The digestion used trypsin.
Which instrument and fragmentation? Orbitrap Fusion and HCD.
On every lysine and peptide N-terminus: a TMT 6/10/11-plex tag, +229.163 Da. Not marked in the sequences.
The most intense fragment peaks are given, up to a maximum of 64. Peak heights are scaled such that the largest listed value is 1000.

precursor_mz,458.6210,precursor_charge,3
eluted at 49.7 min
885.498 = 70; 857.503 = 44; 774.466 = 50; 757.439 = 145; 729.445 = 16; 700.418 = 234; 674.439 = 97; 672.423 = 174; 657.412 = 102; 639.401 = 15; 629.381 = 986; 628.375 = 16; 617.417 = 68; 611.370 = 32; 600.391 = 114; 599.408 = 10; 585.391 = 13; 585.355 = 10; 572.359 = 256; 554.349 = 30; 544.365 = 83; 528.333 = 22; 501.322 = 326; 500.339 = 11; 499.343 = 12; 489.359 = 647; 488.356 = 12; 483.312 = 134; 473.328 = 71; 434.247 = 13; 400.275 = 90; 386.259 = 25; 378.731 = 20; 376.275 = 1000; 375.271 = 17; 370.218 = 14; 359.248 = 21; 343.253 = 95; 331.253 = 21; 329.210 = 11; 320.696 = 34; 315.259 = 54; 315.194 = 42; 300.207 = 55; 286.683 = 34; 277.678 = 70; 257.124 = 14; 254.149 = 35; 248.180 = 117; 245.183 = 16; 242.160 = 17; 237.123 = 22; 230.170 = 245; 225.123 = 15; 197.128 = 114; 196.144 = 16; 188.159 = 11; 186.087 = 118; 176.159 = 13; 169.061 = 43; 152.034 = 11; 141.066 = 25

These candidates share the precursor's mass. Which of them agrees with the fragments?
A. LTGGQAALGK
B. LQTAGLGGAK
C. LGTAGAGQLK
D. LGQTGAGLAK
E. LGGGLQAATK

C, namely LGTAGAGQLK. Counting the matched b and y ions gives 5 for A, 5 for B, 13 for C, 7 for D and 3 for E.

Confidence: very strong, 99%
Peak labels: y1 at 376.275; b5 at 629.381; y2 at 489.359; b3 at 501.322; b4 at 572.359; intact tag at 230.170; b6 at 700.418; a6 at 672.423; b7 at 757.439; b3-H2O at 483.312; int GQ at 186.087; y3-NH3 at 600.391; y4-NH3 at 657.412; y4 at 674.439; b1 at 343.253; b2 at 400.275; a4 at 544.365; a3 at 473.328; b8 at 885.498; y3 at 617.417; a1 at 315.259; a8 at 857.503; b5-H2O at 611.370; b4-H2O at 554.349; y1-NH3 at 359.248; y2 2+ at 245.183; a7 at 729.445; int AGQ at 257.124; y4-NH3 2+ at 329.210; y3-H2O at 599.408